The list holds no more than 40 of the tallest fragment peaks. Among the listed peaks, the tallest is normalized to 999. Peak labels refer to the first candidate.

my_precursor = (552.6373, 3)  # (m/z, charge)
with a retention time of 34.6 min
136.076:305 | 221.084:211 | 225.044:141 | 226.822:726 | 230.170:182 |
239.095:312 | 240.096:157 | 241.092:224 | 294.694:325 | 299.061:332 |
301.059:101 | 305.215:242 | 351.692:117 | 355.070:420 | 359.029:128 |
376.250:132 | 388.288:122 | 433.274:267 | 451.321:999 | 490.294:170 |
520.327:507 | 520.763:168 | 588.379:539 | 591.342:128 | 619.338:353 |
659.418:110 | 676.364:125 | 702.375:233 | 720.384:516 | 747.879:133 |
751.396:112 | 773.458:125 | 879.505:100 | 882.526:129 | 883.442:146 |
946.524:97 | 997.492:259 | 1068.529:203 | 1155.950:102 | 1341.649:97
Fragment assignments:
mz,ion
451.321,y1
588.379,y2
294.694,y2 2+
659.418,y3
773.458,y4
376.250,b1
490.294,b2
619.338,b3
720.384,b4
883.442,b5
997.492,b6
1068.529,b7
702.375,b4-H2O
591.342,a3
136.076,immonium Y
305.215,whole tag
Call: (tmtpro)-ANETYNAHK(tmtpro)
ID confidence: 99%
Molecular formula: C60[13C]14H116N16[15N]4O22
Error: -1.4 ppm
Intensity explained: 49%
Bonds covered: 8 of 8
Residues whose order the peaks leave open: none

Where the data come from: The proteins were cleaved with trypsin. The instrument used was Orbitrap Fusion Lumos.